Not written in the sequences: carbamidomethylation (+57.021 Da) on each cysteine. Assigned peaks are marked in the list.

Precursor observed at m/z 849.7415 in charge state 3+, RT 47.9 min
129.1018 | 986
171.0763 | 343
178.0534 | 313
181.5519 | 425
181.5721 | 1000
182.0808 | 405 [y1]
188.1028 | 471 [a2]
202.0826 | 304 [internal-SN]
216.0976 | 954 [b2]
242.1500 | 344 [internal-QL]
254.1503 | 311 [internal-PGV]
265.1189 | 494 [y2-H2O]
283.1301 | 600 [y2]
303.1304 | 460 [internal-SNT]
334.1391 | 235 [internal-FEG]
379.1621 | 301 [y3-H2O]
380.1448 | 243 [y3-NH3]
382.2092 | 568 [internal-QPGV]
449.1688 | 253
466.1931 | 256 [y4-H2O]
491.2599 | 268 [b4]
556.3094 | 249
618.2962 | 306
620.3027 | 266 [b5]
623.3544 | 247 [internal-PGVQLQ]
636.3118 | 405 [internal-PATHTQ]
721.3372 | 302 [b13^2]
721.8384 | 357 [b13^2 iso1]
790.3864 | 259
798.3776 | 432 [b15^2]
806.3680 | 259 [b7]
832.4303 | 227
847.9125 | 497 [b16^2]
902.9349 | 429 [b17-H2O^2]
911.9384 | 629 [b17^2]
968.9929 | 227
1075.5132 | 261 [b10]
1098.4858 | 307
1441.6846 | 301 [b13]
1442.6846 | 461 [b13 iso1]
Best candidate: NTKFEGEPATHTQPGVQLQSNTY - secure
Chemical formula: C110H167N31O39; Calculated monoisotopic mass: 2546.2037 Da; Mass error: -0.4 ppm; Intensity explained: 69%; Bonds covered: 11 of 22; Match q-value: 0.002; Species: Homo sapiens; Residues the ladder does not order: N1-T2, K3-F4, G6-E7, P8-T10, H11-Q13, P14-G15, L18-N21

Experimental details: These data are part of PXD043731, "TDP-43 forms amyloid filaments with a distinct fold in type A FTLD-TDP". Organism of origin: Homo sapiens. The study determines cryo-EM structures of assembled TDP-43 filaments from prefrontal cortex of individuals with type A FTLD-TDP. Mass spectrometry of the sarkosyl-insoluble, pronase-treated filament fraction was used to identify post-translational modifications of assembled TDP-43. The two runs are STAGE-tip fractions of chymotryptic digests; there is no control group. Proteins were cut into peptides with chymotrypsin. Fragment spectra were generated by HCD and measured on Orbitrap Eclipse.